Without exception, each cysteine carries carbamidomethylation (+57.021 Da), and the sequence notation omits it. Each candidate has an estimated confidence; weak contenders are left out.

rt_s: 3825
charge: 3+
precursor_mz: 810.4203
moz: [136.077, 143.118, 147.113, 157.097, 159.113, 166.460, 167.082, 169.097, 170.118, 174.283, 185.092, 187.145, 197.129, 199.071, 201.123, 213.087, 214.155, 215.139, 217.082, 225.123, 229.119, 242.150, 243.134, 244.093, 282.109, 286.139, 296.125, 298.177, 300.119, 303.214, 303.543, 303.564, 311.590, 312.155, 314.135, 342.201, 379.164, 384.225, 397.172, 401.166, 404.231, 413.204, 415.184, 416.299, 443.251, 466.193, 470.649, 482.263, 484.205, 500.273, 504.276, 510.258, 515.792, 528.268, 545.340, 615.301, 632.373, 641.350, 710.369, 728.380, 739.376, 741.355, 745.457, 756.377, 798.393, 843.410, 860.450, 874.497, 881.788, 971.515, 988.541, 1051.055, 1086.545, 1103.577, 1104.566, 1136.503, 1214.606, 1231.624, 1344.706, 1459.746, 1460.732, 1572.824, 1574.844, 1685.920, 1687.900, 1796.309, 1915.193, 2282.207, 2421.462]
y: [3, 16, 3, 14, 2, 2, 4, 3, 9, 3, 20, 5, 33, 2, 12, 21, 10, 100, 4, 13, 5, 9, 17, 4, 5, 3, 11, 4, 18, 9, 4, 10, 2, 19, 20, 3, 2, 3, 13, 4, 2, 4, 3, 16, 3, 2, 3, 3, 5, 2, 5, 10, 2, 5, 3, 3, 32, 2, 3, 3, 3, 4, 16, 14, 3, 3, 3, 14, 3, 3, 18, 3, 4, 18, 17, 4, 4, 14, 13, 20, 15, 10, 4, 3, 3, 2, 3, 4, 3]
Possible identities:
1) EISPDTTLLDLQN(deam)NEISELRK (prob. 0.95)
Mods: deamidation on N13
Formula: C103H173N27O40
Share of listed intensity explained: 69%
Backbone bonds with an ion: 15 of 20
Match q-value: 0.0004
Protein match: Biglycan (BGN, O46403)
Position in protein: 91-111
Neutral mass: 2428.239 Da
Peak labels:
- 147.113: y1
- 157.097: int SP-CO
- 167.082: int SP-H2O
- 185.092: int SP
- 199.071: int DT-H2O
- 201.123: int IS
- 213.087: int PD
- 214.155: int LQ-CO
- 215.139: a2
- 217.082: int DT
- 225.123: b2-H2O
- 229.119: int LD
- 242.150: int LQ
- 243.134: b2
- 244.093: int QN(deam)
- 282.109: int SPD-H2O
- 296.125: int PDT-H2O
- 298.177: int ISP
- 300.119: int SPD
- 303.214: y2
- 312.155: b3-H2O
- 314.135: int PDT
- 342.201: int LLD
- 401.166: int SPDT
- 413.204: int ISPD
- 415.184: int PDTT
- 416.299: y3
- 443.251: int TLLD
- 528.268: int PDTTL
- 545.340: y4
- 632.373: y5
- 641.350: int PDTTLL
- 745.457: y6
- 874.497: y7
- 971.515: y8-NH3
- 988.541: y8
- 1086.545: y9-NH3
- 1103.577: y9
- 1214.606: y10-NH3
- 1231.624: y10
- 1344.706: y11
- 1459.746: y12
- 1572.824: y13
- 1685.920: y14
- 2282.207: y20-H2O

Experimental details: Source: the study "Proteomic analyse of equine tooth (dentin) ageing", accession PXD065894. The sample was obtained from Equus caballus. Sample details: material: dentin. Protein cleavage by trypsin. Data were collected on Q Exactive HF.